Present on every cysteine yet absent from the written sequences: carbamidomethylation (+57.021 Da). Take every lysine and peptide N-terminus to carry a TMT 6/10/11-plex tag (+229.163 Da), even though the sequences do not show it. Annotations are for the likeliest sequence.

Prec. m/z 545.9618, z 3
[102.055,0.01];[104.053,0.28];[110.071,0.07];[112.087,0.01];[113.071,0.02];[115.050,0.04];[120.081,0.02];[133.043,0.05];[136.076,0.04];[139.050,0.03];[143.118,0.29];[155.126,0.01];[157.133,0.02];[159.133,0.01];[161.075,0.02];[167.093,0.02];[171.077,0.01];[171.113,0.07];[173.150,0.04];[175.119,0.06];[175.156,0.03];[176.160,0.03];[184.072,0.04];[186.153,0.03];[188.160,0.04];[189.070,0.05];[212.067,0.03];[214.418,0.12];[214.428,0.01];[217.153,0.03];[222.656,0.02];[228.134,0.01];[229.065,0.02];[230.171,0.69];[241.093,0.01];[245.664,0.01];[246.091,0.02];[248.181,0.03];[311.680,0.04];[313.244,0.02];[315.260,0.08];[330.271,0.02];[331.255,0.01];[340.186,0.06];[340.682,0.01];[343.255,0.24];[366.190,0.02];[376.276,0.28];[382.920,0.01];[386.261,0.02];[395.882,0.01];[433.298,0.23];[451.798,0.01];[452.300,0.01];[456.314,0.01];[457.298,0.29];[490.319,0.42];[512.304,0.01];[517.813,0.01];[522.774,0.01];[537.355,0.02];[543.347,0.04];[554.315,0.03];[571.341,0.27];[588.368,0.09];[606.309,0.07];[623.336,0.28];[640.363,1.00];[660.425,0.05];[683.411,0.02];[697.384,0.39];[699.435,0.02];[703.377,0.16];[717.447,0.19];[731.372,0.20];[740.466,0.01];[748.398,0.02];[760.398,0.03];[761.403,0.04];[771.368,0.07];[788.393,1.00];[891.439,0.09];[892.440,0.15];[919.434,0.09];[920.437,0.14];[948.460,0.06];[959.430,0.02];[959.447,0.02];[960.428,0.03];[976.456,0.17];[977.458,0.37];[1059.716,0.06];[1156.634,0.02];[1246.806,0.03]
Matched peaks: y1 (376.276) | y2 (433.298) | y2^2+ (217.153) | y3 (490.319) | y3^2+ (245.664) | y5 (660.425) | y6 (717.447) | b1 (343.255) | b2 (457.298) | b3 (571.341) | b4 (731.372) | b5 (788.393) | b6 (919.434) | b7 (976.456) | b3-NH3 (554.315) | b5-NH3 (771.368) | b7-NH3 (959.430) | a1 (315.260) | a3 (543.347) | a4 (703.377) | a5 (760.398) | a6 (891.439) | a7 (948.460) | internal-GG (115.050) | internal-GI-CO (143.118) | internal-GM-CO (161.075) | internal-GI (171.113) | internal-GM (189.070) | internal-GIG (228.134) | internal-GMG (246.091) | imm. M (104.053) | imm. C(cam) (133.043) | cleaved tag (230.171)
Rank 1: LNNCGMGIGGGK
Conf.: confident, 99%
Chemical formula: C62[13C]8H120N18[15N]2O20S2
Precursor mass error: -0.2 ppm
Explained intensity: 59%
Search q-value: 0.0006
Protein: Ran GTPase-activating protein 1 (RANGAP1, P46060)
Residues the ladder does not order: I8-G9

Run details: Sample species: Homo sapiens. Recorded for this sample: strain: iPSC line with NKX2-1 GFP and SFTPC tdTomato reporters; material: iPSC-derived alveolar epithelial type 2 cells; genotype: doxycycline-inducible KRAS G12D in AAVS1; extract: whole proteome; tmt mix: doxycycline vs vehicle. Proteolytic enzyme: trypsin. Note that the instrument was Q Exactive HF-X. Note that fragments of known charge are reported as if singly charged.